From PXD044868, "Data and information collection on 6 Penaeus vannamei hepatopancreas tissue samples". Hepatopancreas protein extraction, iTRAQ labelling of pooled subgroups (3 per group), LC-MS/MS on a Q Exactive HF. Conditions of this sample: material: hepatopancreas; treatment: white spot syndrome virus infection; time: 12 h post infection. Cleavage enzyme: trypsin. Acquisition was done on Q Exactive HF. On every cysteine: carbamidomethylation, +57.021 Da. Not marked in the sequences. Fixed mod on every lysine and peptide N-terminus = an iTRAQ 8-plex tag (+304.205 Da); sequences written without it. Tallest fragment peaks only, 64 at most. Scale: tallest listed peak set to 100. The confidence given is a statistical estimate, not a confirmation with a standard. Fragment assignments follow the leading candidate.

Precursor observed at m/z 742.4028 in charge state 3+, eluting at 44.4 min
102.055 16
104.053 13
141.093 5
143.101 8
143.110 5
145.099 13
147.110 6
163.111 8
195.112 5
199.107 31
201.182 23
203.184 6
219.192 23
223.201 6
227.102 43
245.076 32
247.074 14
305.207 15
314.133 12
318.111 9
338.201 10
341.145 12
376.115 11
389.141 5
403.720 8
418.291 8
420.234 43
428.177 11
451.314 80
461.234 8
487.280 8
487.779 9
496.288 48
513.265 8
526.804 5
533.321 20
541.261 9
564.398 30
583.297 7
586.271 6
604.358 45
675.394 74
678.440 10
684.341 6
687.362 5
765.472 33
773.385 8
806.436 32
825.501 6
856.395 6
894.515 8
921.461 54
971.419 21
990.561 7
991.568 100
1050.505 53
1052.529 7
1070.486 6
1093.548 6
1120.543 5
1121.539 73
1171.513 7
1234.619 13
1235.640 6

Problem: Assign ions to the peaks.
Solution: 451.314 (y1); 564.398 (y2); 678.440 (y3); 765.472 (y4); 894.515 (y5); 991.568 (y6); 496.288 (y6^2+); 420.234 (b1); 533.321 (b2); 604.358 (b3); 675.394 (b4); 806.436 (b5); 921.461 (b6); 1050.505 (b7); 1121.539 (b8); 1234.619 (b9); 487.280 (y6-H2O^2+); 487.779 (y6-NH3^2+); 1093.548 (a8); 199.107 (int. PE-CO); 227.102 (int. PE); 245.076 (int. DE); 247.074 (int. MD); 314.133 (int. PES); 318.111 (int. AMD); 376.115 (int. MDE); 428.177 (int. PESN); 541.261 (int. PESNL); 102.055 (immonium E); 104.053 (immonium M)

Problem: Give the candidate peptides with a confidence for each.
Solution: DLAAMDEAIPESNLK (confidence 0.99)

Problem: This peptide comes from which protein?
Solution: Chitin binding-like protein (C7M84_008559, A0A3R7MYW4), residues 29 to 43; the same sequence is also encoded elsewhere (other genes: 1).

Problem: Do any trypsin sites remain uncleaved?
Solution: Missed sites: 0.

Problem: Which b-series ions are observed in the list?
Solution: b1, b2, b3, b4, b5, b6, b7, b8 and b9.

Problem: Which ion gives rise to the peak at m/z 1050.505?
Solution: m/z 1050.505 represents b7, namely the first 7 residues (DLAAMDE), charge 1+.